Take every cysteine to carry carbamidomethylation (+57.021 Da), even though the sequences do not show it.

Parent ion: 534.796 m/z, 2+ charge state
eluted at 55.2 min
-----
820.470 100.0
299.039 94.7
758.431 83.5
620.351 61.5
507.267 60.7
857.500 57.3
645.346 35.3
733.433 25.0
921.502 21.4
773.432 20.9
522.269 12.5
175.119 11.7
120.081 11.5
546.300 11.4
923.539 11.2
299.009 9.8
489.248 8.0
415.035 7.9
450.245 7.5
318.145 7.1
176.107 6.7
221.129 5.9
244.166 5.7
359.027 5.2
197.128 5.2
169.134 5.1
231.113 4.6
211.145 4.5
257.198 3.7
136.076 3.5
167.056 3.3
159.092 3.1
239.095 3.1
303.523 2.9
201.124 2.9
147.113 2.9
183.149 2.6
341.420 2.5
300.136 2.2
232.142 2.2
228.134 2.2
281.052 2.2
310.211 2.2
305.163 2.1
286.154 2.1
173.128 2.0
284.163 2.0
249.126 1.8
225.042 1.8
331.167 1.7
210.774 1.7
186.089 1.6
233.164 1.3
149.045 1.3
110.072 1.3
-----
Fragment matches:
- y1, 175.119
- y4, 450.245
- y5, 507.267
- y6, 620.351
- y7, 733.433
- y8, 820.470
- y9, 921.502
- b2, 249.126
- y2-NH3, 305.163
- b2-H2O, 231.113
- b3-H2O, 318.145
- a2, 221.129
- internal SL-CO, 173.128
- internal GGA, 186.089
- internal SL, 201.124
- internal LGG, 228.134
- immonium F, 120.081
Interpretation: FTSLLGGAFR [confident]
Molecular formula: C50H77N13O13
Calculated monoisotopic mass: 1067.5764 Da
Share of listed intensity explained: 43%
Cleavages seen: 7 of 9
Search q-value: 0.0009
Protein: RNA cytidine acetyltransferase (CHLRE_03g192850v5, A0A2K3DYI2)
Position in protein: 811-820
Neutral mass: 1067.577 Da

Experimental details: The sample was sourced from Chlamydomonas reinhardtii. The study examines how UV-B exposure changes the proteome of the green alga Chlamydomonas reinhardtii, with attention to photoprotection and light-harvesting complex proteins. Cells were exposed to UV-B or kept under a UV-B-blocking filter, both under dim white light, for 16 h, in three biological replicates each. The sample: material: cells, membrane-enriched pellet; treatment: control (UV-B blocked); time: 16 h; medium: High Salt Medium. Digestion protease: trypsin. For these measurements the instrument was Q Exactive HF.